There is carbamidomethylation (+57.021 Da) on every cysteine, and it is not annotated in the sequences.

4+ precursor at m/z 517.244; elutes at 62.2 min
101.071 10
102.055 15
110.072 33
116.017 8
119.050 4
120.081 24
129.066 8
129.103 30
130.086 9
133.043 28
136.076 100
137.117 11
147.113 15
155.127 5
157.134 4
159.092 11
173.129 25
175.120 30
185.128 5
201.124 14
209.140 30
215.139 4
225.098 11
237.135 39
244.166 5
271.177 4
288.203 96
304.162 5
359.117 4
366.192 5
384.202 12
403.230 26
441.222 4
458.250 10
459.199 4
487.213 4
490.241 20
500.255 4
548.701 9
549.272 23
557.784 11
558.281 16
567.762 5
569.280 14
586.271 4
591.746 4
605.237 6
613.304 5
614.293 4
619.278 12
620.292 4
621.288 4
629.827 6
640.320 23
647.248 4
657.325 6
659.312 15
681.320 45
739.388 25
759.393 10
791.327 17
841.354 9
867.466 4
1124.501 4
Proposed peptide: HVFGQAVKN(deam)DQCYDDIR (very likely); or HVFGQAVKNDQCYDDIR at M+1 (long shot); or HVFGQAVKNDQ(deam)CYDDIR (long shot)
PTMs: deamidation on N9; Formula: C88H132N26O30S; Intensity explained: 61%; Bonds covered: 12 of 16; Precursor neutral mass: 2064.947 Da
Annotation (first sequence):
imm Q	101.071
imm H	110.072
imm F	120.081
imm C(cam)	133.043
imm Y	136.076
y1	175.120
a2	209.140
b2	237.135
y2-NH3	271.177
y2	288.203
int N(deam)DQ	359.117
b3-H2O	366.192
b3	384.202
y3	403.230
b4	441.222
int KN(deam)DQ	487.213
b10 2+	549.272
b5	569.280
b11 2+	613.304
b6	640.320
y5	681.320
b7	739.388
y6	841.354
Probably co-isolated: TVSHYAVGDEWER/3 at m/z 516.91, with b2 201.124, y2 304.162, y3 490.241, b6 659.312, y6 791.327, y9 1124.501

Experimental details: The origin of the sample is Homo sapiens. Sample conditions: material: formalin-fixed paraffin-embedded tumor tissue; clinical group: diffuse large B-cell lymphoma; mixed: patient tumor and super-SILAC cell line standard; extract: tryptic peptides, strong anion exchange fractionation. Protease: trypsin. Fragmentation mode: HCD.